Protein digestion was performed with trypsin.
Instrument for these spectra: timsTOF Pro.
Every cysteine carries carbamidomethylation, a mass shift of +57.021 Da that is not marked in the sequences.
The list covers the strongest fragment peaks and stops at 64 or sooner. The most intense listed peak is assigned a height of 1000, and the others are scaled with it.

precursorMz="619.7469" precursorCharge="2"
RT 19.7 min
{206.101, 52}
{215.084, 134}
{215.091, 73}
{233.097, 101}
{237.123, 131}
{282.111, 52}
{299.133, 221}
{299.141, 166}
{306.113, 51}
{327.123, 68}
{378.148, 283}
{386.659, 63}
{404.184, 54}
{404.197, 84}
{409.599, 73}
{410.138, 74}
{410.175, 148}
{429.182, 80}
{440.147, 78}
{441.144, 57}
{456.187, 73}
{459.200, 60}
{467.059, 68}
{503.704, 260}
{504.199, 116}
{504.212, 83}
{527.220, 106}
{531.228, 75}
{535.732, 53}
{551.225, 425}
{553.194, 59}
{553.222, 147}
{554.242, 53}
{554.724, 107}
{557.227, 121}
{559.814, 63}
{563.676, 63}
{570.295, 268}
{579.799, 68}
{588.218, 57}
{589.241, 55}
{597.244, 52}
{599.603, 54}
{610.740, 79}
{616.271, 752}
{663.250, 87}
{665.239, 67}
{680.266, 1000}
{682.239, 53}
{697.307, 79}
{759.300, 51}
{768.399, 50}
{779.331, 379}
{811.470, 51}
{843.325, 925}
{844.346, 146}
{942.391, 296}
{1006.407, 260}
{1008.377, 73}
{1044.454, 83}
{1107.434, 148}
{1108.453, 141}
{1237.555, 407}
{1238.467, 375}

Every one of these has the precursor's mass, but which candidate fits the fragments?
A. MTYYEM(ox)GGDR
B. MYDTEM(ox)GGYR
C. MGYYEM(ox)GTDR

Result: A, MTYYEM(ox)GGDR. Tally of matched b and y ions: 8 for A, 2 for B and 1 for C.

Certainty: 0.99
Peak labels:
m/z 215.08: b2-H2O+
m/z 233.10: b2+
m/z 378.15: b3-H2O+
m/z 404.18: y4+
m/z 440.15: int YEM(ox)
m/z 503.70: y8++
m/z 551.23: y5+
m/z 557.23: int TYYE
m/z 610.74: prec-H2O++
m/z 616.27: y6-CH4SO+
m/z 663.25: y6-NH3+
m/z 680.27: y6+
m/z 779.33: y7-CH4SO+
m/z 843.33: y7+
m/z 942.39: y8-CH4SO+
m/z 1006.41: y8+
m/z 1107.43: y9+